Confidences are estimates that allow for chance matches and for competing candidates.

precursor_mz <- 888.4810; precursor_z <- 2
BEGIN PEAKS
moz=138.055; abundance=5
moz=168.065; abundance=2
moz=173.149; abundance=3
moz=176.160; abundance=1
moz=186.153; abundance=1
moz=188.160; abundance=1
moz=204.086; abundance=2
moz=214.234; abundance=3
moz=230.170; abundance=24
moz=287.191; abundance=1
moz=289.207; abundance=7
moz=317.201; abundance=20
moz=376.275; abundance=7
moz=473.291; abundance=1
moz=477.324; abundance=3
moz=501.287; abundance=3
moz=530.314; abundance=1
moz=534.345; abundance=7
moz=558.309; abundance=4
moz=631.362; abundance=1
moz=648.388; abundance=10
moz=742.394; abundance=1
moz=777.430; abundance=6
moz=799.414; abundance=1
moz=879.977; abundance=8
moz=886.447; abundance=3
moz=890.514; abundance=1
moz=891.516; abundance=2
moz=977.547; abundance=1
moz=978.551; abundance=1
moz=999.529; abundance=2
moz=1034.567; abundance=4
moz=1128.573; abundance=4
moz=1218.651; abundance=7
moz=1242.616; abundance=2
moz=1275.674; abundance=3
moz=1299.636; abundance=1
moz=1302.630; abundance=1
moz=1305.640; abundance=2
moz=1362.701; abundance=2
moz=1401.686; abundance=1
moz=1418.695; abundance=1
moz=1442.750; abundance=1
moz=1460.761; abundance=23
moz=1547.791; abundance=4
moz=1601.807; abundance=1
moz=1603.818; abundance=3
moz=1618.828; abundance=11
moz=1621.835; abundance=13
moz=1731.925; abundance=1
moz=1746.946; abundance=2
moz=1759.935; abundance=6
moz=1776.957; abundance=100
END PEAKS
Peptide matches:
1. (+229.16)-SPSGPSGSLENGTK(+229.16) [0.99]
Calculated monoisotopic mass: 1774.9467 Da
Error: +0.4 ppm
Matched intensity: 39%
Cleavages seen: 12 of 13
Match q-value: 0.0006
Protein's organism: Homo sapiens
Annotation: [(230.170, "intact tag"), (289.207, "a1+"), (317.201, "b1+"), (376.275, "y1+"), (473.291, "a3+"), (477.324, "y2+"), (501.287, "b3+"), (530.314, "a4+"), (534.345, "y3+"), (558.309, "b4+"), (631.362, "y4-NH3+"), (648.388, "y4+"), (742.394, "b6+"), (777.430, "y5+"), (799.414, "b7+"), (886.447, "b8+"), (890.514, "y6+"), (977.547, "y7+"), (978.551, "y7+ 13C"), (999.529, "b9+"), (1034.567, "y8+"), (1128.573, "b10+"), (1218.651, "y10+"), (1242.616, "b11+"), (1275.674, "y11+"), (1299.636, "b12+"), (1362.701, "y12+")]

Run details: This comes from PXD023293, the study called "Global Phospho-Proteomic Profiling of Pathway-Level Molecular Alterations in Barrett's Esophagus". The sample under study is from Homo sapiens. Protein digestion was performed with trypsin. Instrument = Q Exactive HF-X. Note that fragments of known charge are reported as if singly charged.